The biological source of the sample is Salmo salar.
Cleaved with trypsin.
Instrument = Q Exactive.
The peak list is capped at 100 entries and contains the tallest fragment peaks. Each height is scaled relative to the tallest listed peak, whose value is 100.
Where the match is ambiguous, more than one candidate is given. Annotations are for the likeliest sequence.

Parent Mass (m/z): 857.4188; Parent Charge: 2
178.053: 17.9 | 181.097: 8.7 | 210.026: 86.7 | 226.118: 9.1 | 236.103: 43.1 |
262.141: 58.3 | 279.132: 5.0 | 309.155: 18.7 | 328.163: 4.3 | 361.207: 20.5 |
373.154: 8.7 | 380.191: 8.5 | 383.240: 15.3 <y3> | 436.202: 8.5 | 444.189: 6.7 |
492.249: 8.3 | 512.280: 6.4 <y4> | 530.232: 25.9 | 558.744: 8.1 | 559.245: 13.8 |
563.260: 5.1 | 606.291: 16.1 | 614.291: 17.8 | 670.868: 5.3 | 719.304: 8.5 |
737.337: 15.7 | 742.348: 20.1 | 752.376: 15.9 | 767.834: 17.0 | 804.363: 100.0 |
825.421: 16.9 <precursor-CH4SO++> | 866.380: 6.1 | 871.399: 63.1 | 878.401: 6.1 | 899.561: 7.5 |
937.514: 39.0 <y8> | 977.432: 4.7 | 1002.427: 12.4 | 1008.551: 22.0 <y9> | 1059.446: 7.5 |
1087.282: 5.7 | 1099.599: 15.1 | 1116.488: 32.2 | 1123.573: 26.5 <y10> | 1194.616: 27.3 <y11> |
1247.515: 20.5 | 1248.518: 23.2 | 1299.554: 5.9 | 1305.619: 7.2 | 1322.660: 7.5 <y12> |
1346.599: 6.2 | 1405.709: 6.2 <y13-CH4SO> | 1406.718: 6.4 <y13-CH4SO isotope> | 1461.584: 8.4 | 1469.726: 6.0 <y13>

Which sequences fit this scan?
FPM[Oxidation]QADAPSQLEHVK - confident, 98%

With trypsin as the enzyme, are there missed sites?
No.

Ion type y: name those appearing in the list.
y3, y4, y8, y9, y10, y11, y12 and y13.